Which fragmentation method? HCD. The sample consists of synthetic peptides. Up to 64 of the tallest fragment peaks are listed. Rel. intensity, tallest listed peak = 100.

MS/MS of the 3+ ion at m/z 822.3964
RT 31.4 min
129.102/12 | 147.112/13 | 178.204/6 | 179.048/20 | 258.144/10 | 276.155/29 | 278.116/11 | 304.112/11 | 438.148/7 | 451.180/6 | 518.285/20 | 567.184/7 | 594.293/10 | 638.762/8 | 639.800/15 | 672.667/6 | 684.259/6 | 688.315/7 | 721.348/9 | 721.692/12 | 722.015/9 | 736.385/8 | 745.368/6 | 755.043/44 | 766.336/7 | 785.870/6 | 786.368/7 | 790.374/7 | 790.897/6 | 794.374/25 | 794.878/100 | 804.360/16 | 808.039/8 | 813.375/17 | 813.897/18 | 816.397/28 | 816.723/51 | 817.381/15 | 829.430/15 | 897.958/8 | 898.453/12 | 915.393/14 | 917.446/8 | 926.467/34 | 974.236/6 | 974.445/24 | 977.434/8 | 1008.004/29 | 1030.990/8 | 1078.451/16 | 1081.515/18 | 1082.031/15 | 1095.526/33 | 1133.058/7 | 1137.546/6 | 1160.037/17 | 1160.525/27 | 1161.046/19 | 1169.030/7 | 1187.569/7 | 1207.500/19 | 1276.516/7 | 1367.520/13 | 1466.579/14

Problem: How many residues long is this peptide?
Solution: 20 amino acid residues.

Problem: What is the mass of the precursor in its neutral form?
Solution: 2464.167 Da, calculated as (m/z − 1.00728) × 3.

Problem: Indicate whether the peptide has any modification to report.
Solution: No, nothing to report.

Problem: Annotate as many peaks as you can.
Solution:
mz,ion
147.11,y_1
276.16,y_2
518.29,y_4
977.43,y_8
1187.57,y_10
594.29,y_10++
736.39,y_12++
829.43,y_13++
897.96,y_14++
926.47,y_15++
1008.00,y_16++
755.04,y_18+++
304.11,b_3
451.18,b_4
639.80,b_10++
974.45,b_16++
1030.99,b_17++
1095.53,b_18++
1160.04,b_19++
129.10,y_1-H2O
258.14,y_2-H2O
816.40,prec-H2O+++
816.72,prec-NH3+++
898.45,y_14++ isotope

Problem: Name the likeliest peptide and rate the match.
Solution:
1. SDTFYGHWRKPLSQEDLEEK 0.99